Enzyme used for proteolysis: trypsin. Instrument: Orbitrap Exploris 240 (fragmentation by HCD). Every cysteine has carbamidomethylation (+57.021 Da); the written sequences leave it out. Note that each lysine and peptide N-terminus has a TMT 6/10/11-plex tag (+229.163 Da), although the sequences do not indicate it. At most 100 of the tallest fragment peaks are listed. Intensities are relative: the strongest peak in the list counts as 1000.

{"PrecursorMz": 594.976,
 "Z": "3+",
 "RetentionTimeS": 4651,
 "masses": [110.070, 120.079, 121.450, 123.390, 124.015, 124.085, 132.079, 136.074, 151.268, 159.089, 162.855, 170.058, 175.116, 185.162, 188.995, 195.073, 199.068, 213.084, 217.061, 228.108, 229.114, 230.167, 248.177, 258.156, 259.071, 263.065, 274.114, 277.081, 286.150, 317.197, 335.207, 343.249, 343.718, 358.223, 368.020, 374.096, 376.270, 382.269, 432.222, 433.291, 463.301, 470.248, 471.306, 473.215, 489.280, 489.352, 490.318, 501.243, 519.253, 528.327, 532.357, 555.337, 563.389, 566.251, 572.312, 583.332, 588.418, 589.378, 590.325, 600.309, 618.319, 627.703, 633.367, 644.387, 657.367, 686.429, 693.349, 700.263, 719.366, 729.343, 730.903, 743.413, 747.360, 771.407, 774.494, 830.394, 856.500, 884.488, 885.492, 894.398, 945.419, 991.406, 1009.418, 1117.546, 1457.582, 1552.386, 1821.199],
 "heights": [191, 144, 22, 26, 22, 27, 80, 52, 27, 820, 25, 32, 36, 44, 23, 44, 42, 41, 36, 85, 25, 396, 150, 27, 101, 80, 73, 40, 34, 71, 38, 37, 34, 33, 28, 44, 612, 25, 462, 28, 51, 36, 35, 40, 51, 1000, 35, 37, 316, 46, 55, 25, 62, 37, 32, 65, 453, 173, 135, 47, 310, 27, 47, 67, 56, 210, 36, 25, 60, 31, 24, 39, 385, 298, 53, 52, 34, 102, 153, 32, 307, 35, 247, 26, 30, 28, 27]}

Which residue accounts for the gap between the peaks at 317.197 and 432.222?
Difference 115.025, in line with asparagine (N) with deamidation (residue mass 115.027).

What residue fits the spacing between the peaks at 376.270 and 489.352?
The observed gap, 113.082, agrees with the residue mass of leucine or isoleucine (L/I), 113.084.

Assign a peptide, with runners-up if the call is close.
SN(deam)SVEM(ox)DWVLK
Match confidence: 0.99
Alternatives: nothing close

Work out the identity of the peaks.
y1 +K	376.270
y2 +L	489.352
y3 +V	588.418
y4 +W	774.494
b1 +S	317.197
b2 +N(deam)	432.222
b3 +S	519.253
b4 +V	618.319
b5 +E	747.360
b6 +M(ox)	894.398
b7 +D	1009.418
b3-H2O	501.243
b4-H2O	600.309
b5-H2O	729.343
b6-CH4SO	830.394
b7-CH4SO	945.419
b7-H2O	991.406
a4	590.325
a5	719.366
internal-VE	229.114
internal-WV-CO	258.156
internal-EM(ox)-H2O	259.071
internal-M(ox)D	263.065
internal-EM(ox)	277.081
internal-WV	286.150
W immonium	159.089
tag ion	230.167

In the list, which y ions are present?
y1, y2, y3 and y4.

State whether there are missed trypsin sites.
The peptide contains none.